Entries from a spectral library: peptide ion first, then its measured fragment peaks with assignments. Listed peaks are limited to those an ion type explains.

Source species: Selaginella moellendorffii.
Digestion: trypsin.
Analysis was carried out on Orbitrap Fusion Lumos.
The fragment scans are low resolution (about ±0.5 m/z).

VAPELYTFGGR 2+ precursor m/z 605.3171
1040.71: 2 [y9 M+1]
1039.78: 5 [y9]
701.46: 1 [y6 M+1]
700.53: 4 [y6]
537.45: 2 [y5]
520.48: 100 [y9++]
510.44: 3 [b5]
Probability correct: 0.99

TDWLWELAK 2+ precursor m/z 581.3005
946.73: 48 [y7 M+1]
945.72: 83 [y7]
944.67: 10 [b7]
760.58: 17 [y6 M+1]
759.59: 30 [y6]
647.42: 27 [y5 M+1]
646.50: 75 [y5]
572.53: 100 [p-H2O++]
516.34: 23 [b4]
473.64: 43 [y7++]
460.49: 17 [y4]
403.28: 20 [b3]
Probability correct: 0.99